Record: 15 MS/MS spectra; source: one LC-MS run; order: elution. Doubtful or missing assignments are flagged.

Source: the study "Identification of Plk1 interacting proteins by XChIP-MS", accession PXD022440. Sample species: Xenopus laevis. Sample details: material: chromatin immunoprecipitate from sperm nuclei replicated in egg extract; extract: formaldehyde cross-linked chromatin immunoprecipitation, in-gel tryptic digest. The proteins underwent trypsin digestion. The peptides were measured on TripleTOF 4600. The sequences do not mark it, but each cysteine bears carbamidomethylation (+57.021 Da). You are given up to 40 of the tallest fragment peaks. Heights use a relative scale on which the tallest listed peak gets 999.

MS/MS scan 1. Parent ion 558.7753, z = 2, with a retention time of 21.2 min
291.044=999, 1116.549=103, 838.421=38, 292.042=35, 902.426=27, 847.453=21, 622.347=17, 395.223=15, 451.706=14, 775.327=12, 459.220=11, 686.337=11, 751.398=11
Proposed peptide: LTSENIHM[+15.9949]R [0.65] or other [0.35]
What each peak is: {"459.220": "y3", "686.337": "y5", "902.426": "y7", "451.706": "y7^2+", "838.421": "y7-CH4SO", "1116.549": "parent"}

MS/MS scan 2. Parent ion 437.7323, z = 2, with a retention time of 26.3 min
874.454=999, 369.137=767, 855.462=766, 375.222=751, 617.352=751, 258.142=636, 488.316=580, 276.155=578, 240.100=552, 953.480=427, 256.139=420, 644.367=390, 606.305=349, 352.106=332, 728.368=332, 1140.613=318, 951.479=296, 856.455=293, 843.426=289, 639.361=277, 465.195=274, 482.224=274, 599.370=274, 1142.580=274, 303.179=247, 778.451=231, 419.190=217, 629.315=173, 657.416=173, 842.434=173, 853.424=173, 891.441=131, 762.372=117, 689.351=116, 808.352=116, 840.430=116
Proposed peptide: no confident match

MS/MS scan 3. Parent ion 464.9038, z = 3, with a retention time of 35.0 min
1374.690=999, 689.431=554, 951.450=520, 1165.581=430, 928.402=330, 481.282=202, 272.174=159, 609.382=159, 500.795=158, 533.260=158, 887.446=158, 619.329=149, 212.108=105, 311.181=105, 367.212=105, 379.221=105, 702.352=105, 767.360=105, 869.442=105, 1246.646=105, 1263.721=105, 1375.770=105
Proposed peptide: QVTIGQM[+15.9949]YATHK [0.60] or other [0.40]
What each peak is: {"619.329": "y5", "951.450": "y8", "1165.581": "y10", "367.212": "y3-H2O", "1246.646": "y11-H2O", "481.282": "b5-H2O"}

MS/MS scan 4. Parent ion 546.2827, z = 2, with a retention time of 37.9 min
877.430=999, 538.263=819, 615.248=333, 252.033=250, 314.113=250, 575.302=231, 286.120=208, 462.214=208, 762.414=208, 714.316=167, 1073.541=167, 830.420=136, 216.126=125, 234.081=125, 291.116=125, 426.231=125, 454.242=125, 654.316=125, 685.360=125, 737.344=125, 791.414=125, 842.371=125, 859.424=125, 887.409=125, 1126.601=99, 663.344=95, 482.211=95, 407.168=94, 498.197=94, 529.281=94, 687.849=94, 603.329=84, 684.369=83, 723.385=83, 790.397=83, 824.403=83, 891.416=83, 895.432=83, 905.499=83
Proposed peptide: TLSSQLGEEK [0.85] or other [0.15]
Intensity explained: 26%
What each peak is: {"462.214": "y4", "575.302": "y5", "790.397": "y7", "877.430": "y8", "685.360": "y6-H2O", "859.424": "y8-H2O"}

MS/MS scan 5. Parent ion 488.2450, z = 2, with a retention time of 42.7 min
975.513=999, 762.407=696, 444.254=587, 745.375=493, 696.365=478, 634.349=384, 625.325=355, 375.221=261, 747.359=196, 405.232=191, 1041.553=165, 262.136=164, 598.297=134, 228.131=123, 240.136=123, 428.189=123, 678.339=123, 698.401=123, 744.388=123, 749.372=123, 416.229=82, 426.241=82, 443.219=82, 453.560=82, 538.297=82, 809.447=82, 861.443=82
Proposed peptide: no peptide assigned

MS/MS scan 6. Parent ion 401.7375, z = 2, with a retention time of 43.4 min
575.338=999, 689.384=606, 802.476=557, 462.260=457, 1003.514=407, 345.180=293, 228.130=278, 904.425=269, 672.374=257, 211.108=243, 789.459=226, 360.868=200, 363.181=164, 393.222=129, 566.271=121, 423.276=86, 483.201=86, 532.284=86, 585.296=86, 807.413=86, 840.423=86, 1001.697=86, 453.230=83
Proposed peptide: LNLVESK [0.85] or other [0.15]
Intensity explained: 54%
What each peak is: {"363.181": "y3", "462.260": "y4", "575.338": "y5", "689.384": "y6", "228.130": "b2", "345.180": "y3-H2O", "211.108": "b2-NH3", "393.222": "parent-NH3^2+"}

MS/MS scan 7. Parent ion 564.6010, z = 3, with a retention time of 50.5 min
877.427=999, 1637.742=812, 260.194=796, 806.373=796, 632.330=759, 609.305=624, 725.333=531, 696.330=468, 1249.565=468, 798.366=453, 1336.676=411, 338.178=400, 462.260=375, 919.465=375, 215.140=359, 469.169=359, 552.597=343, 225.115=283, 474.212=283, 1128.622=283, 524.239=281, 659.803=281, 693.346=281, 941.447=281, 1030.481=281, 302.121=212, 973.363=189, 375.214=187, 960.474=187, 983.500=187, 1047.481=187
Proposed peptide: no peptide assigned

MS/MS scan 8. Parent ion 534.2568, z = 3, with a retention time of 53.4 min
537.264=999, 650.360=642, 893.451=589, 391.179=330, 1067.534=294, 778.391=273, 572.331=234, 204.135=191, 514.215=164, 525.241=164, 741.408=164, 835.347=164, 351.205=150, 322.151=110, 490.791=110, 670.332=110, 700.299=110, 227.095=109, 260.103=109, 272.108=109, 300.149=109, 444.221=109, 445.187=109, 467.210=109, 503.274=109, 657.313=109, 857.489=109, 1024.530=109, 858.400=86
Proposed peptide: not identified

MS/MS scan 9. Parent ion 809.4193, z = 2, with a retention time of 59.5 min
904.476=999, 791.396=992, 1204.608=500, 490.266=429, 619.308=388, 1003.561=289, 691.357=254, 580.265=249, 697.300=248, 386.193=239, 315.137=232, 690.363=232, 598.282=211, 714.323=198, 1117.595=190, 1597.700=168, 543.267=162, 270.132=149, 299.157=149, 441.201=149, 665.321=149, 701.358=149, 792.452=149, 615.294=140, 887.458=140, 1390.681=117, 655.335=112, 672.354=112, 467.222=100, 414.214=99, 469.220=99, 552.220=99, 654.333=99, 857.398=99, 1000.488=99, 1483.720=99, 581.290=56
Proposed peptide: VEGGASNVLTAETGQGK [0.90]
Intensity explained: 47%; Organism: Xenopus laevis
What each peak is: {"490.266": "y5", "619.308": "y6", "791.396": "y8", "904.476": "y9", "1003.561": "y10", "1117.595": "y11", "1204.608": "y12", "887.458": "y9-NH3"}

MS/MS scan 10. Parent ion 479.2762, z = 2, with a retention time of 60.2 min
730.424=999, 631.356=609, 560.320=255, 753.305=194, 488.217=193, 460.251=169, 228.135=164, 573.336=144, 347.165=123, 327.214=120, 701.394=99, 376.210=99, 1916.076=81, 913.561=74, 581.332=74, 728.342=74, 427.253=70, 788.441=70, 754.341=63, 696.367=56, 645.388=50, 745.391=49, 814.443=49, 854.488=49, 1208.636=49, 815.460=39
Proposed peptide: NIVAALNSR [0.75] or other [0.25]
What each peak is: {"560.320": "y5", "631.356": "y6", "730.424": "y7", "228.135": "b2"}

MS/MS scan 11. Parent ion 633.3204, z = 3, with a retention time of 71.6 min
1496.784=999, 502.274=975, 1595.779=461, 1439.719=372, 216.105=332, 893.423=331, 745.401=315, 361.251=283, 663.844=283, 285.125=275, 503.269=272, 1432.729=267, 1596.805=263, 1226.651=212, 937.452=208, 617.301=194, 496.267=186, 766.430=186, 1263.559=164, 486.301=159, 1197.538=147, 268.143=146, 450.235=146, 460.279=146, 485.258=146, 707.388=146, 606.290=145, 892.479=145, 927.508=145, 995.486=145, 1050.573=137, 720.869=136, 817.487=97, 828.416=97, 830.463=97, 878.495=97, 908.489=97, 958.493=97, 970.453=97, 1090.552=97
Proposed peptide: unassigned

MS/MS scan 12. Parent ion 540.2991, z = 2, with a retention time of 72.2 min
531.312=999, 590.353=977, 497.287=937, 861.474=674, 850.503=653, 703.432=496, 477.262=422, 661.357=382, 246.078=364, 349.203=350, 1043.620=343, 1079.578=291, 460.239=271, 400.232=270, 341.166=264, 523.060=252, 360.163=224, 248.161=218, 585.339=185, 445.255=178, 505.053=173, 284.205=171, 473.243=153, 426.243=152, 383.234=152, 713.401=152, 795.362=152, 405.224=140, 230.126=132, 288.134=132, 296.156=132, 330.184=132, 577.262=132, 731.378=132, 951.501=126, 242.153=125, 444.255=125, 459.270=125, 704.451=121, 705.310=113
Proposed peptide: no reliable match

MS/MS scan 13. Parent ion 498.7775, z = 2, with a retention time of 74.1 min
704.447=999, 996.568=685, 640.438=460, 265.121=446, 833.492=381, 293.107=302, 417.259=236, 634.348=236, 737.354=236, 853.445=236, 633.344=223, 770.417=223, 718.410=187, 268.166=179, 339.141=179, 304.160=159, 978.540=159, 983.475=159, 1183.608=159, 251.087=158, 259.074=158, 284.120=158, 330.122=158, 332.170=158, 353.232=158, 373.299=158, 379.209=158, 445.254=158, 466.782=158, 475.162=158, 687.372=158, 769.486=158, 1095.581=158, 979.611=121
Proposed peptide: YEM[+15.9949]ALILK [0.35] or other [0.65]
What each peak is: {"704.447": "y6", "833.492": "y7", "293.107": "b2", "737.354": "b6", "640.438": "y6-CH4SO", "769.486": "y7-CH4SO", "265.121": "a2"}

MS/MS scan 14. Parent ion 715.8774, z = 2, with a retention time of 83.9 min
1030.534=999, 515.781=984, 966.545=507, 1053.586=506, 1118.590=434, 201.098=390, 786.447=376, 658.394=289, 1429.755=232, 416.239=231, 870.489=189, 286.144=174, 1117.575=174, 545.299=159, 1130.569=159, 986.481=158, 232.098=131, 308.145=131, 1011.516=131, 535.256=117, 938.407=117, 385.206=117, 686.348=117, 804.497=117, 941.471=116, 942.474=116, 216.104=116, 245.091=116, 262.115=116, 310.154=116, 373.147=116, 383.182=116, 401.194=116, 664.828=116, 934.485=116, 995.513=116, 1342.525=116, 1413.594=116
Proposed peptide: EALSPM[+15.9949]QLELQR [0.80] or other [0.20]
What each peak is: {"545.299": "y4", "658.394": "y5", "786.447": "y6", "1030.534": "y8", "515.781": "y8^2+", "1117.575": "y9", "966.545": "y8-CH4SO"}

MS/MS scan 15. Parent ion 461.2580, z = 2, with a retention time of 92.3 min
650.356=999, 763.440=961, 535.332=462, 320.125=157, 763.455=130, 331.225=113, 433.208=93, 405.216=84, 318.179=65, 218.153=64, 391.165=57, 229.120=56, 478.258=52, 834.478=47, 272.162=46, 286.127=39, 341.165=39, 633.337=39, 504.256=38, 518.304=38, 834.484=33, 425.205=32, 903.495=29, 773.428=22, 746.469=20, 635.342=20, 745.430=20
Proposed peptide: ASLDPKYK [0.45] or other [0.55]
What each peak is: {"535.332": "y4", "650.356": "y5", "763.440": "y6", "272.162": "b3", "518.304": "y4-NH3", "633.337": "y5-NH3", "745.430": "y6-H2O", "229.120": "LD internal"}